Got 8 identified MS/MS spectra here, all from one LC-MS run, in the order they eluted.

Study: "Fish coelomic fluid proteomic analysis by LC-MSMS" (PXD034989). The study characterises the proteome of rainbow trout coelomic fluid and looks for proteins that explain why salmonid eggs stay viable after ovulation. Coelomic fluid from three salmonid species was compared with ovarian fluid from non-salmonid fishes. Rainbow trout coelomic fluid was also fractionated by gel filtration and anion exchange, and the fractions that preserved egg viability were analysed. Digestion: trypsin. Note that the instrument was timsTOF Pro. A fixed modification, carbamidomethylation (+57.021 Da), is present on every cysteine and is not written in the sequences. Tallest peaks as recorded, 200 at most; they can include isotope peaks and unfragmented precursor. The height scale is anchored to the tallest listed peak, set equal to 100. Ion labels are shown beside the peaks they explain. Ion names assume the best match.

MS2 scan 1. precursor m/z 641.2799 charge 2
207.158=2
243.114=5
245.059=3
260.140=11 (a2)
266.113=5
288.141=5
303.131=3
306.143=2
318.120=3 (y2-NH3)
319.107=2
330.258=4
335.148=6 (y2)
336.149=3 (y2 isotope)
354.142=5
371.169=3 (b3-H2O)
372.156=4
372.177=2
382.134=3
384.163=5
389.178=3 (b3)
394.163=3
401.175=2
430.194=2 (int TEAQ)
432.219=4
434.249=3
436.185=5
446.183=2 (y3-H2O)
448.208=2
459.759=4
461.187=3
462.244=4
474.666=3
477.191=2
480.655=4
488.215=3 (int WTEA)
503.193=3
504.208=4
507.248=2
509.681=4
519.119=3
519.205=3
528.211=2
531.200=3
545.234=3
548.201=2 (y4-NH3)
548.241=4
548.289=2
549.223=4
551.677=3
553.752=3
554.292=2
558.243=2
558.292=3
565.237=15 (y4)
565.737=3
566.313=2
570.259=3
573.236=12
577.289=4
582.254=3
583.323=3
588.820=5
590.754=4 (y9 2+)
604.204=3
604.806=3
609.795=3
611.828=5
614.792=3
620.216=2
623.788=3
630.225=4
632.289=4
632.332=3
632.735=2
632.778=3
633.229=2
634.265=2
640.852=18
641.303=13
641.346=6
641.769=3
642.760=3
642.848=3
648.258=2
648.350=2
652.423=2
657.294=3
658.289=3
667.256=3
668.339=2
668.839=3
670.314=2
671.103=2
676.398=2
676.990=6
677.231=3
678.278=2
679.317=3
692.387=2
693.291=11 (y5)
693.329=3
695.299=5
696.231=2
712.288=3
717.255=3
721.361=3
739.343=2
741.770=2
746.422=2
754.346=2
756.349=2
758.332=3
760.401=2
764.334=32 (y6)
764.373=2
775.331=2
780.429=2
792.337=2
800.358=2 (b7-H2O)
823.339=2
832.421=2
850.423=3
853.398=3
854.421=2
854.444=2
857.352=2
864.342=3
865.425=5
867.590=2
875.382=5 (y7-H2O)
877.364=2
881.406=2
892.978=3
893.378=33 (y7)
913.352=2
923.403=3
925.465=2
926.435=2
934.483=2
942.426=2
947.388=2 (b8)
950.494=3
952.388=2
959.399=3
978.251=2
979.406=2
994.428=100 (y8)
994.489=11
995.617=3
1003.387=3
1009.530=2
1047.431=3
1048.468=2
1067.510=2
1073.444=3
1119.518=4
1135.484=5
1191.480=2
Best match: TWTEAQTECR - 99%
Calculated monoisotopic mass: 1280.5456 Da
Precursor mass error: -0.2 ppm

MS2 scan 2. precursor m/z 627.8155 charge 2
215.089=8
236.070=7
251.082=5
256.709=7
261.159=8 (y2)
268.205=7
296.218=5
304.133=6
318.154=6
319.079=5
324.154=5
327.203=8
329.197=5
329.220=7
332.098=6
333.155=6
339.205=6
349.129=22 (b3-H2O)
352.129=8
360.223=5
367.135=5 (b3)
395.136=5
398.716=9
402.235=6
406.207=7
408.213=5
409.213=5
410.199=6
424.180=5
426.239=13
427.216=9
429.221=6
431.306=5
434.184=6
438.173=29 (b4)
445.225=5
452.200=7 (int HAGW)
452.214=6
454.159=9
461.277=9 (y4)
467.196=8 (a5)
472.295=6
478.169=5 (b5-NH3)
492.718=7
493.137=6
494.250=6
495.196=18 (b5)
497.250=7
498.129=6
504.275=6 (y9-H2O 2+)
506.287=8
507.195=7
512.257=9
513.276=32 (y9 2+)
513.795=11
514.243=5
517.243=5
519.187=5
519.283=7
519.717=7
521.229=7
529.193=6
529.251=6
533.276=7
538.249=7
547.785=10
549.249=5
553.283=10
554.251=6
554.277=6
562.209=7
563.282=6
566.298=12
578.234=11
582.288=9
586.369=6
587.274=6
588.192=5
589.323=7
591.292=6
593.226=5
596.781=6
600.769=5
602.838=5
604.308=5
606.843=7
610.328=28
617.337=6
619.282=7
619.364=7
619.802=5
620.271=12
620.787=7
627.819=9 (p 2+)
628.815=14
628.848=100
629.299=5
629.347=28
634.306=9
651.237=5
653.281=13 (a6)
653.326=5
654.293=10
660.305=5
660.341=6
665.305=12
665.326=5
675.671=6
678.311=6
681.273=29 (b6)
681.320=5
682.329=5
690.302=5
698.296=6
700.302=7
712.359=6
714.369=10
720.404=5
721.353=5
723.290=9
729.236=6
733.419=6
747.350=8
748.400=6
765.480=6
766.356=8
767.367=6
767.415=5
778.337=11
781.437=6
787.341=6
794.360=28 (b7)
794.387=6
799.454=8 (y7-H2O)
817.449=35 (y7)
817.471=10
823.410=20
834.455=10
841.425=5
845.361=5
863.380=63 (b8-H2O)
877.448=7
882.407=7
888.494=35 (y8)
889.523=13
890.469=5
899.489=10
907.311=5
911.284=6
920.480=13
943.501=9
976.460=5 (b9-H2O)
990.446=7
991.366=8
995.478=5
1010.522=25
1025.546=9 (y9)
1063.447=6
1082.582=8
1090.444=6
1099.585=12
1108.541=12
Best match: NDHAGWLSINK - 99%
Calculated monoisotopic mass: 1253.6153 Da
Precursor mass error: +0.9 ppm

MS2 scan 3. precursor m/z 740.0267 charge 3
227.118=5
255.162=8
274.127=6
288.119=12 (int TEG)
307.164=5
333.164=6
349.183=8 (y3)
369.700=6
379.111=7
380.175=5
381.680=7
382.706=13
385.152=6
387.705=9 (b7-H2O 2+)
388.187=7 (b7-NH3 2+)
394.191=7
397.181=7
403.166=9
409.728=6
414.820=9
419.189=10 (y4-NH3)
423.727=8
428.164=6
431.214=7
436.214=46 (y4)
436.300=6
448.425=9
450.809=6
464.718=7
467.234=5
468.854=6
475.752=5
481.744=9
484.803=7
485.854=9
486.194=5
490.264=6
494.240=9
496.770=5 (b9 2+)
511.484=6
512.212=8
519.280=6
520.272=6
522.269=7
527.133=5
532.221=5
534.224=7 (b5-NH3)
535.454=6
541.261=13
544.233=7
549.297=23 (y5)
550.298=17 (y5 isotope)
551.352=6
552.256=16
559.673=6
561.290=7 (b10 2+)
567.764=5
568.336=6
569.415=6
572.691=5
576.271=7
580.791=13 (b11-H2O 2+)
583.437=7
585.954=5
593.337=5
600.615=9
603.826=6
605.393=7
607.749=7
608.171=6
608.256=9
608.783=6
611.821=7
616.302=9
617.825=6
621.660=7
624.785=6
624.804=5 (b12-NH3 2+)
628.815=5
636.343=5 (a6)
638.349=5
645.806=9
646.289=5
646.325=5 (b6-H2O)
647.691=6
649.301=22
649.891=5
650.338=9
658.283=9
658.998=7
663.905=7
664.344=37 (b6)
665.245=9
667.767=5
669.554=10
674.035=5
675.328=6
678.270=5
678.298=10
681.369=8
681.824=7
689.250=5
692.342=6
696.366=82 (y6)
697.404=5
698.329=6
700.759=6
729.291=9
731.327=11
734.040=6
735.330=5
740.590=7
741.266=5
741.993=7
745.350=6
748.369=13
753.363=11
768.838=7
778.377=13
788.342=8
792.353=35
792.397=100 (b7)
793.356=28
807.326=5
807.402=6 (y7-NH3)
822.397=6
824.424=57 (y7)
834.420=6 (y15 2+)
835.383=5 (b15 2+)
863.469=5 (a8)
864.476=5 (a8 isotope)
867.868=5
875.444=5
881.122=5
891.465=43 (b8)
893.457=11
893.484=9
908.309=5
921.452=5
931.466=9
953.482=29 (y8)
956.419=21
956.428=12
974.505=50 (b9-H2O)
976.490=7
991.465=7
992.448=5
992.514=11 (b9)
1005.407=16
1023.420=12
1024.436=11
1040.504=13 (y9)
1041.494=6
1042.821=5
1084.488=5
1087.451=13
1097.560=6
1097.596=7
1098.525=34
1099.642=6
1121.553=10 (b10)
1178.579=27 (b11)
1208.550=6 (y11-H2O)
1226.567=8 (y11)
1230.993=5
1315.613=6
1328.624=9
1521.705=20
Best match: LGEHNIQVTEGSEQFISSSR - 99%
Calculated monoisotopic mass: 2217.0662 Da
Precursor mass error: -3.6 ppm

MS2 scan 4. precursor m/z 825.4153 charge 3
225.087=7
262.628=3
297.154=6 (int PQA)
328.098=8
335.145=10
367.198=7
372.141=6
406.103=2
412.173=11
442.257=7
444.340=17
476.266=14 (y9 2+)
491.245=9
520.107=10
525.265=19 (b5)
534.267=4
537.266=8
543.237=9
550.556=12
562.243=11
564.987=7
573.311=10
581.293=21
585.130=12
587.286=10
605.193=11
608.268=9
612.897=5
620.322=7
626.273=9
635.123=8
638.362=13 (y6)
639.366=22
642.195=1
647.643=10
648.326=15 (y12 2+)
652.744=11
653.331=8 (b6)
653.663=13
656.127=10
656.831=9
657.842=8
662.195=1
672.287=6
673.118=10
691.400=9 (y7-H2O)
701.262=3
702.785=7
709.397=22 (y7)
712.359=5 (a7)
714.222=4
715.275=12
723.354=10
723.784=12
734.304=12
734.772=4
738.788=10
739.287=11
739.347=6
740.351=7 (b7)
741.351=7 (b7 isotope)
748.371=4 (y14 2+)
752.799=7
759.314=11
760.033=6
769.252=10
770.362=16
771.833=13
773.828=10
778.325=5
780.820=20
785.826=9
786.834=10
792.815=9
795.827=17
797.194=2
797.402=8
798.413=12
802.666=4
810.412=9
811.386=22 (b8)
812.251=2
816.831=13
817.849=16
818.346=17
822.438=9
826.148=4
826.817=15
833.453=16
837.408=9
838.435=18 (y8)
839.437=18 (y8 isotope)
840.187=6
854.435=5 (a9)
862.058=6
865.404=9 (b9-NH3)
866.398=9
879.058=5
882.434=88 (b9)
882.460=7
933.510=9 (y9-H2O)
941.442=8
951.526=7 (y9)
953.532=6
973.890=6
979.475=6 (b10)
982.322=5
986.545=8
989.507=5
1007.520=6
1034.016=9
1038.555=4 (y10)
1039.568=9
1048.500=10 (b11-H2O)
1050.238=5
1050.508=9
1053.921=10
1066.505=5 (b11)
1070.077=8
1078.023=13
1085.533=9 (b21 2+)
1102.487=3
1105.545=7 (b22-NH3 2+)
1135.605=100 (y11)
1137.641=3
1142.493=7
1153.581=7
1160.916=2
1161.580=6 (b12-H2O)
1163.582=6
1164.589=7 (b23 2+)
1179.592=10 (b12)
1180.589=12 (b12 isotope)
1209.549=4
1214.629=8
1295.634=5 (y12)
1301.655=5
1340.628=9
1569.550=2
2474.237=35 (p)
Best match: LPQADQSAAPSICPSLEAPVHGTK - 98%
Calculated monoisotopic mass: 2473.2271 Da
Precursor mass error: -1.2 ppm

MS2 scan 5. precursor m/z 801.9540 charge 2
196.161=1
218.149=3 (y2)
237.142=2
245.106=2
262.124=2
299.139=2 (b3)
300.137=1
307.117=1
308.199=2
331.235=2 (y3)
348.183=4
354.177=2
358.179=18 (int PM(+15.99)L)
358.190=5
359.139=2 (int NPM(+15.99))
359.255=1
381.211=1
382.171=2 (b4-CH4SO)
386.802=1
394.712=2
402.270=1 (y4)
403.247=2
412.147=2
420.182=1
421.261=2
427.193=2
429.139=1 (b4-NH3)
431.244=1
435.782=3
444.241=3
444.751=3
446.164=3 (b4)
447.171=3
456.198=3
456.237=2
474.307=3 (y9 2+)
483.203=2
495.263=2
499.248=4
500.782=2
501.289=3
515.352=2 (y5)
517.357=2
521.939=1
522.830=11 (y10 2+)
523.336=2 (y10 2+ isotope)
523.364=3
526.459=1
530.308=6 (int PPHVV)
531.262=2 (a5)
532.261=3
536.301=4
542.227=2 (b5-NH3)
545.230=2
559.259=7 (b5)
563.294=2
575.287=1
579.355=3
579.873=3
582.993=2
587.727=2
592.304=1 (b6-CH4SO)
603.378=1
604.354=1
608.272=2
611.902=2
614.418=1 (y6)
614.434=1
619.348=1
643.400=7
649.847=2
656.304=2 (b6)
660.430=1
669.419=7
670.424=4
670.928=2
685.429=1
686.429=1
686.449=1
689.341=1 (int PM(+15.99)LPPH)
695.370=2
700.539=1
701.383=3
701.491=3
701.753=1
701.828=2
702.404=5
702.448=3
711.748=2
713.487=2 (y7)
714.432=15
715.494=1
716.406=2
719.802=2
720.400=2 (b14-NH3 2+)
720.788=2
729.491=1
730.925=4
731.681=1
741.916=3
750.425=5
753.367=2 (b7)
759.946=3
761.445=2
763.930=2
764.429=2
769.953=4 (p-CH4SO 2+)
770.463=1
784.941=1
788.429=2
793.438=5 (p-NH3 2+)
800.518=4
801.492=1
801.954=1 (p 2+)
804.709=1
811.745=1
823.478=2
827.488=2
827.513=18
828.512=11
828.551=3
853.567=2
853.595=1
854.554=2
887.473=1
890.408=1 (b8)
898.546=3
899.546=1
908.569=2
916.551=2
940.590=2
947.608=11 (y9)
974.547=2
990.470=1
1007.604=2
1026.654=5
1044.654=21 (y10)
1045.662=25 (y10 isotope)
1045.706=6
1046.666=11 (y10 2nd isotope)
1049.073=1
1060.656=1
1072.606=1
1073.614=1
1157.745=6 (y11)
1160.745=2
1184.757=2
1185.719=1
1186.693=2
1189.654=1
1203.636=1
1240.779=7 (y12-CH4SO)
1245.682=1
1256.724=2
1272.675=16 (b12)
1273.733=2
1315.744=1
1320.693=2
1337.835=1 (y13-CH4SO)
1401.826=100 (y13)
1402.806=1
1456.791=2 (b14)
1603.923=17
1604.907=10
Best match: SNPM(+15.99)LPPHVVLAIAK - 99%
Calculated monoisotopic mass: 1601.8963 Da
Precursor mass error: -1.8 ppm

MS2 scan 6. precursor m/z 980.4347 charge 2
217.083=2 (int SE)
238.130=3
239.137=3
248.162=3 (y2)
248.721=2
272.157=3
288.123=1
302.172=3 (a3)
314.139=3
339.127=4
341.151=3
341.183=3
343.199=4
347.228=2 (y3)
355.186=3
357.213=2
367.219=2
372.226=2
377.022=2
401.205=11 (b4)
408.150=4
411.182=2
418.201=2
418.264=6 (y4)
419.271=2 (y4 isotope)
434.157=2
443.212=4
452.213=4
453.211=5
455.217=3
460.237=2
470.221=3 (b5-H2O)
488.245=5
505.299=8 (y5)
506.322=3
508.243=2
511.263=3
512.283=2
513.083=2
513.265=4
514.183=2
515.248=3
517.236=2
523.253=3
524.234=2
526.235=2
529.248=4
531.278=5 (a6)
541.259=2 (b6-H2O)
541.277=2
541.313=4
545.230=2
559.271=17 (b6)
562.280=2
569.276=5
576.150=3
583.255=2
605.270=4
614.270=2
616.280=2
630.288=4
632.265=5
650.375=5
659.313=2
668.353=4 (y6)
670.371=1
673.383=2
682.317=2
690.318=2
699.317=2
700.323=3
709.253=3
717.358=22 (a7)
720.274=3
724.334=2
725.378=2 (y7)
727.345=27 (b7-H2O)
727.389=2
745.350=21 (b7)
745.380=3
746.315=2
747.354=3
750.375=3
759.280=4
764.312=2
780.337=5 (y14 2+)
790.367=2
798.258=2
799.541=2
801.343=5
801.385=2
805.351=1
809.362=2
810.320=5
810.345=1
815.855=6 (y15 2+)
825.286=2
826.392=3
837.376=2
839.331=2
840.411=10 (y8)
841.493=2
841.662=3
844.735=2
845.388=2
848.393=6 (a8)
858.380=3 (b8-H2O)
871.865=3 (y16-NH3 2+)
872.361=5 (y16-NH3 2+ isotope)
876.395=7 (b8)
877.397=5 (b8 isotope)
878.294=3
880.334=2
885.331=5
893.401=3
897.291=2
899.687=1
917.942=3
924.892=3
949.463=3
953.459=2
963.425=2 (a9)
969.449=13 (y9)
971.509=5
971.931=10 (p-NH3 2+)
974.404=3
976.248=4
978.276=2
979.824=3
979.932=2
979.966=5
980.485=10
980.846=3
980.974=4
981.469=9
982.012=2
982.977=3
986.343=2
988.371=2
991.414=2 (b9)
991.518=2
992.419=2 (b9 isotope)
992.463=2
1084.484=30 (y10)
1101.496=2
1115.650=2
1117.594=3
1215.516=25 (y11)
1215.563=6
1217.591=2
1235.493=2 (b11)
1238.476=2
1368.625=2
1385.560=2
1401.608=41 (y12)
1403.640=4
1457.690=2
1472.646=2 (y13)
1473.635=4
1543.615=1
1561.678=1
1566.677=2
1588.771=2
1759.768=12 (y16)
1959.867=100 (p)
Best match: LSEASAWMDEDGYSAVTK - 99%
Calculated monoisotopic mass: 1958.8568 Da
Precursor mass error: -1.0 ppm

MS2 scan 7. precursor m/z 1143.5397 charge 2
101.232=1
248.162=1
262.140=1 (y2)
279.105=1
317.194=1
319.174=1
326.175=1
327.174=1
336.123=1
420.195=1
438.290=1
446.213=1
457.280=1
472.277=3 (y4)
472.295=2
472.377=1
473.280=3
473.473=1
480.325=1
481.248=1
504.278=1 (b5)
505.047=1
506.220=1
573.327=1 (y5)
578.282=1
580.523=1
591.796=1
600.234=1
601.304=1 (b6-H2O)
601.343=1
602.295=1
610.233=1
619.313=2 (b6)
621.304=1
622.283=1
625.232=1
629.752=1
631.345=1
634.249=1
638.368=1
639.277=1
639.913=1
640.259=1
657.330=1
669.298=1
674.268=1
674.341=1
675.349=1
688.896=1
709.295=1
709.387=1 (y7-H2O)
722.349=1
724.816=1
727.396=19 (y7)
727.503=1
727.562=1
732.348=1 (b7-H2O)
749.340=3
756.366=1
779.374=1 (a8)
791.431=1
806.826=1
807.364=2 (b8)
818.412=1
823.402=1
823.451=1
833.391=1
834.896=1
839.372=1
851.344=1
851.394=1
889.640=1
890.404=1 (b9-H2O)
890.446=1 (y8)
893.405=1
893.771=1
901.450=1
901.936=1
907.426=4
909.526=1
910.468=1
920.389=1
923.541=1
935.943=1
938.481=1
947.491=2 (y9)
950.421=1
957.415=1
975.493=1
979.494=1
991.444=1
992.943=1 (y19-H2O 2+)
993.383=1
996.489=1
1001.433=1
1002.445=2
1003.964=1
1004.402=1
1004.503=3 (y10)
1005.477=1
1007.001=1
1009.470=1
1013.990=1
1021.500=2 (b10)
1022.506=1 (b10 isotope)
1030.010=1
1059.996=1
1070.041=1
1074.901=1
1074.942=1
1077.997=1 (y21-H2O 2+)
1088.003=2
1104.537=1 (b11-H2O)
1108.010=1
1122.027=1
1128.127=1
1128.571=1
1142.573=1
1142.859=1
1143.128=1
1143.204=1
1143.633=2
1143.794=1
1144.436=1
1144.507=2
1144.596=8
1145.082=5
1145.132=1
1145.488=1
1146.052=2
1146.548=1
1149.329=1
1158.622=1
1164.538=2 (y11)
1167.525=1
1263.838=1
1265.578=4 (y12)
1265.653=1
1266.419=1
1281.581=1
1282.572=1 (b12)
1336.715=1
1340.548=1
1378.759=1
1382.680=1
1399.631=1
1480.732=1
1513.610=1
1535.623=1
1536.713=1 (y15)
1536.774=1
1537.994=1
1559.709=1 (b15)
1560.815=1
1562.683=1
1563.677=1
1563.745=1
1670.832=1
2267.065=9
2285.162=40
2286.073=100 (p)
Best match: LGIYGDMGTLTCGGYPGTPLDK - 90%
Calculated monoisotopic mass: 2285.0708 Da
Precursor mass error: -2.6 ppm

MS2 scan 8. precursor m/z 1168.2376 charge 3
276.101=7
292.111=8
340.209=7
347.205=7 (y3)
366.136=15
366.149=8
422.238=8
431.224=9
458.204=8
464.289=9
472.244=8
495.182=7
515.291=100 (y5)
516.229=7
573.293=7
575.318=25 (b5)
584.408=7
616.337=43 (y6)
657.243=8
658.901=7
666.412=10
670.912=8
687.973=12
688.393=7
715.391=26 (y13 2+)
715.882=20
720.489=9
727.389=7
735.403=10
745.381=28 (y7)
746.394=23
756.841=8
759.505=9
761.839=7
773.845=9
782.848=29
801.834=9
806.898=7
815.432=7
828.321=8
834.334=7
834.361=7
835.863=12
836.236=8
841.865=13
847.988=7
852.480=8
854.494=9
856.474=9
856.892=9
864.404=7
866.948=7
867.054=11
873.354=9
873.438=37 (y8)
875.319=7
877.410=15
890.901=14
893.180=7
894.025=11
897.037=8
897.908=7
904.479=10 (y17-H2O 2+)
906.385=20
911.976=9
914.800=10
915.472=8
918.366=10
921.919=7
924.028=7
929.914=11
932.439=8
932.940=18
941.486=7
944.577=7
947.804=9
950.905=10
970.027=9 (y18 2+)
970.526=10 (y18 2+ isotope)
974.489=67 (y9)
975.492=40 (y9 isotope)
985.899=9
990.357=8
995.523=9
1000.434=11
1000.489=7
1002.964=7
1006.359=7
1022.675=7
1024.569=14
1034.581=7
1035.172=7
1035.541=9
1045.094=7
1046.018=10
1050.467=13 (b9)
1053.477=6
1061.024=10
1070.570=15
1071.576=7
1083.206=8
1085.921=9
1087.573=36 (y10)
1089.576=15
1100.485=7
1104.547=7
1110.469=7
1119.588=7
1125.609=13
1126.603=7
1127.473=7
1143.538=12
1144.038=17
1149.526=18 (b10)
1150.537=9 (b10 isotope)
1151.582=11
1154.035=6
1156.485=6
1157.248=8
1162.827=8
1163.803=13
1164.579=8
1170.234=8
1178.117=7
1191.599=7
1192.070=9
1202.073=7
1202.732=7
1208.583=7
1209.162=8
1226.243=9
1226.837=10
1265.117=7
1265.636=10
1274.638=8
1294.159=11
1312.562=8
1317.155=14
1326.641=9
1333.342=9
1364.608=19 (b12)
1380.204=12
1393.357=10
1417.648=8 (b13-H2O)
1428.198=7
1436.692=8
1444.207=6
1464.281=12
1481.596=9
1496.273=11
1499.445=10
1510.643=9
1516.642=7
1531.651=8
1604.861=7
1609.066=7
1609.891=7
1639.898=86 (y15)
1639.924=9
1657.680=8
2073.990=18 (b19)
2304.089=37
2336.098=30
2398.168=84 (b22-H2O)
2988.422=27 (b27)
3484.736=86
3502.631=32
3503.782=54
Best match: AQLYVGCEEVNTAELDAPIQTILTQETPATAR - 90%
Calculated monoisotopic mass: 3501.7297 Da
Precursor mass error: -11.1 ppm